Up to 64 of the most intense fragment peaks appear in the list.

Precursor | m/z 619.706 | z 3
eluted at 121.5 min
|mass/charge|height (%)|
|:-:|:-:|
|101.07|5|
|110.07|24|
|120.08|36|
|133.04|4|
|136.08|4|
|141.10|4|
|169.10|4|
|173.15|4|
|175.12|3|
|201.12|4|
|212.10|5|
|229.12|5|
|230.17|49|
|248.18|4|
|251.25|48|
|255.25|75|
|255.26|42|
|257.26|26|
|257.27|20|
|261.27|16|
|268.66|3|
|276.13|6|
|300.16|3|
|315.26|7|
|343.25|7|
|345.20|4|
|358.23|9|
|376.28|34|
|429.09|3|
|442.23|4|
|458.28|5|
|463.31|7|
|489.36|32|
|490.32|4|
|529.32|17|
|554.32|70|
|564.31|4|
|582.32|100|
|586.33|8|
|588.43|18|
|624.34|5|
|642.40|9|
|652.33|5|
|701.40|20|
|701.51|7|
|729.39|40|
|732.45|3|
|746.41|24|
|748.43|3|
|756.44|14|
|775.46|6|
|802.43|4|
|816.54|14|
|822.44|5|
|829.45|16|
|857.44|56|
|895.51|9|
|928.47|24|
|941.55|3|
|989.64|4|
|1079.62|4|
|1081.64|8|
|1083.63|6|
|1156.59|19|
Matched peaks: 376.28 (y(1)), 489.36 (y(2)), 588.43 (y(3)), 701.51 (y(4)), 816.54 (y(5)), 358.23 (b(1)), 582.32 (b(3)), 729.39 (b(4)), 857.44 (b(5)), 928.47 (b(6)), 1156.59 (b(8)), 564.31 (b(3)-H2O), 554.32 (a(3)), 701.40 (a(4)), 829.45 (a(5)), 201.12 (ID-CO internal), 229.12 (ID internal), 276.13 (FQ internal), 300.16 (AID internal), 101.07 (Q immonium), 110.07 (H immonium), 120.08 (F immonium), 230.17 (tag ion)
Peptide call: (+229.16)-QSHFQAIDLVLK(+229.16)
Conf.: 99%
Close rivals: none close
Modifications: a TMT 6/10/11-plex tag on the N-terminus and a TMT 6/10/11-plex tag on K12
Explained intensity: 57%
Bonds covered: 10 of 11
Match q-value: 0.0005
Order not shown by the fragments: S2-H3

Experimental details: Organism(s): Cyprinodon variegatus. Sample details: run type: fraction series; material: liver; sex: male; TMT mix: 5 ethinyl estradiol 100 ng/L pools and 5 solvent control (DMSO) pools; time: 7 days exposure. Enzyme used for proteolysis: trypsin. For these measurements the instrument was LTQ Orbitrap Elite.